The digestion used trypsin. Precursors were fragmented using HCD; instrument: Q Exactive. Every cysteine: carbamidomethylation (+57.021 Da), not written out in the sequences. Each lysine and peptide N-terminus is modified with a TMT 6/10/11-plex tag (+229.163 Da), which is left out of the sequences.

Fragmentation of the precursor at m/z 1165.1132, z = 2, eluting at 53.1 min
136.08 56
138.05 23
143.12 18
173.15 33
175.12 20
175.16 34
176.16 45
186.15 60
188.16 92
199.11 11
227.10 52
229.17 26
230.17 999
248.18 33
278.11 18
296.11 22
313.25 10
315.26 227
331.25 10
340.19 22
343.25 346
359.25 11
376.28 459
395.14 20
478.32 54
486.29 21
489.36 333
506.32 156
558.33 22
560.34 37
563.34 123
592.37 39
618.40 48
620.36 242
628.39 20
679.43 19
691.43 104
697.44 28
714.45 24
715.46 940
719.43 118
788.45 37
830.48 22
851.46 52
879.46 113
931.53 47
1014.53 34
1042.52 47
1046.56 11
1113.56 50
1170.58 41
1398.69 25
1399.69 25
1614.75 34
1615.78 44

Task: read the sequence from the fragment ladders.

With a charge of 2+, the precursor at m/z 1165.1132 amounts to 2328.212 Da as a neutral molecule.

y ions: C-terminus first, starting mass water plus a proton (19.018):
y1 376.28: +357.26 = K(+229.16)
y2 489.36: +113.08 = L/I
y3 618.40: +129.04 = E
y4 715.46: +97.06 = P
y5 830.48: +115.02 = D
y6 931.53: +101.05 = T
y7 1046.56: +115.03 = D
Remainder from the last y ion to MH+: 1282.66 = residues not identified by this step

b series, N-terminal residue first, counted from a proton (1.007):
b1 343.25: +342.24 = L/I with the terminal +229.16
b2 506.32: +163.07 = Y
b3 563.34: +57.02 = G
b4 620.36: +57.02 = G
b5 719.43: +99.07 = V
b6 879.46: +160.03 = C(+57.02)
b7 1042.52: +163.06 = Y
b8 1113.56: +71.04 = A
b9 1170.58: +57.02 = G
b11 1398.69: +228.11 = perhaps D + L/I, or E + V, or M + P (order unknown)

Joining the ladders at b 1170.58 and y 1046.56: 113.09 = L/I

The matched peptide reads LYGGVCYAGIDTDPELK and has a calculated mass of 2328.208 Da. The masses do not tell L from I, so that choice is not read from the ladders.

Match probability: 99%
Peak identities:
136.08 → Imm-Y
199.11 → PE-CO internal
227.10 → PE internal
230.17 → cleaved tag
278.11 → YGG internal
315.26 → a1
340.19 → PEL internal
343.25 → b1
359.25 → y1-NH3
376.28 → y1
395.14 → CYA internal
478.32 → a2
489.36 → y2
506.32 → b2
563.34 → b3
592.37 → a4
618.40 → y3
620.36 → b4
691.43 → a5
697.44 → y4-H2O
715.46 → y4
719.43 → b5
830.48 → y5
851.46 → a6
879.46 → b6
931.53 → y6
1014.53 → a7
1042.52 → b7
1046.56 → y7
1113.56 → b8
1170.58 → b9
1398.69 → b11
1399.69 → b11 iso1